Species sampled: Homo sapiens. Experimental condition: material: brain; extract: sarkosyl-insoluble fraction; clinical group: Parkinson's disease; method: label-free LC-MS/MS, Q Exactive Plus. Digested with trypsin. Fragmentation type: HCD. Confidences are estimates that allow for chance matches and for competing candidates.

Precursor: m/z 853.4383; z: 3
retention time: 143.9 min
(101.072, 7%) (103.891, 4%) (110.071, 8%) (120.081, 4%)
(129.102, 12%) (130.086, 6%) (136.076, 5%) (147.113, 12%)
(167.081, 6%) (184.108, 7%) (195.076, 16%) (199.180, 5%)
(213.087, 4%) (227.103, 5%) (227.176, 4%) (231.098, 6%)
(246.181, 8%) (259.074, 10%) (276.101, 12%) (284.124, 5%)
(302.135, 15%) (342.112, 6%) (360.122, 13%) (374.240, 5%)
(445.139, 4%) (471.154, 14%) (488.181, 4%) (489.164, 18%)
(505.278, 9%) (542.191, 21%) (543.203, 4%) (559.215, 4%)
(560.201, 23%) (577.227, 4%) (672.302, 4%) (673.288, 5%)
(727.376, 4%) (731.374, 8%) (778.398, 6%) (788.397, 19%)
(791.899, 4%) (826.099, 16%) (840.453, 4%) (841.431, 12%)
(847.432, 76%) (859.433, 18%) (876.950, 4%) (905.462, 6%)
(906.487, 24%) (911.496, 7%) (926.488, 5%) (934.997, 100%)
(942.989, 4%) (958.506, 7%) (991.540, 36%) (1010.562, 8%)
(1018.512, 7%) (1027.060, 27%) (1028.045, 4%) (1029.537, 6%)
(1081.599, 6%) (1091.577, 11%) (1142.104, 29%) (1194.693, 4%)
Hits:
1) QM(ox)TEAIGPSTIRDLAVAGPEMQVK: almost certain, 99%
Mods: oxidation on M2; Formula: C108H184N30O37S2; Matched intensity: 78%; Bond coverage: 15 of 23; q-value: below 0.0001; Source protein: Major vault protein (MVP, Q14764); Protein positions: 797-820; Residues the ladder does not order: Q1-M2, P8-L14, P19-E20
Peak annotations: y18++ (935.00); p-H2O+++ (847.43); y19++ (991.54); y22++ (1142.10); y20++ (1027.06); y17++ (906.49); b5-NH3+ (560.20); y7+ (788.40); y8+ (859.43); b4-NH3+ (489.16); int TEA (302.14); b3-NH3+ (360.12); b2+ (276.10); y1+ (147.11); y1-H2O+ (129.10); y8-H2O+ (841.43); y21++ (1091.58); b2-NH3+ (259.07); y4+ (505.28); y6+ (731.37); y2+ (246.18); y9+ (958.51); a1+ (101.07); b20-H2O++ (1018.51); y10+ (1029.54); b18-H2O++ (905.46); int TE (231.10); y1-NH3+ (130.09); int GPE (284.12); y3+ (374.24); int PE (227.10); b6-NH3+ (673.29); y18-NH3++ (926.49); b17-H2O++ (876.95); b15-H2O++ (791.90); b5-H2O+ (559.22); b5+ (577.23); b4-H2O+ (488.18); b6-H2O+ (672.30); int TE-H2O (213.09)